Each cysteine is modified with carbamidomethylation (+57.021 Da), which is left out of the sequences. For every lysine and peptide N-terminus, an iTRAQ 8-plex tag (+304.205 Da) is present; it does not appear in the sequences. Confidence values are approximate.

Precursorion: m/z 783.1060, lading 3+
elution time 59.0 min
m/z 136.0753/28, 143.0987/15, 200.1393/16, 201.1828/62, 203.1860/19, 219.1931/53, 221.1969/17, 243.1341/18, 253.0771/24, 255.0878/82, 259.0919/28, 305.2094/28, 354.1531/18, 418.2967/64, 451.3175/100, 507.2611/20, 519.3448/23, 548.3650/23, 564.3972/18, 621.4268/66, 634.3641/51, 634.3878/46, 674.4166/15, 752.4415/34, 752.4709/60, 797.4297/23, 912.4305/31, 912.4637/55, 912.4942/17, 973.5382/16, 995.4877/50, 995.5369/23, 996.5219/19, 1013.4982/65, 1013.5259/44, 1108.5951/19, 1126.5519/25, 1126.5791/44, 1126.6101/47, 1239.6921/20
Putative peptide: LTDYDTLLENIMGLK
Conf.: 99%
Competing matches: none in contention
Formula: C91[13C]14H175N23[15N]2O32S
Theoretical neutral mass: 2346.2966 Da
Share of listed intensity explained: 49%
Residues whose order the peaks leave open: E9-I11
Labelled peaks: 451.3175 y1+, 564.3972 y2+, 621.4268 y3+, 752.4709 y4+, 418.2967 b1+, 519.3448 b2+, 634.3641 b3+, 797.4297 b4+, 912.4637 b5+, 1013.4982 b6+, 1126.5791 b7+, 1239.6921 b8+, 995.4877 b6-H2O+, 1108.5951 b7-H2O+, 243.1341 internal LE, 136.0753 imm(Y)

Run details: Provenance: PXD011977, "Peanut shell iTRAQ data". The material is from Arachis hypogaea. Recorded for this sample: run type: fraction series; material: shell; extract: high-pH reversed-phase peptide fraction; itraq channels: mixed treatment conditions. Proteolysis was carried out with trypsin. The mass spectrometer used for acquisition was TripleTOF 5600.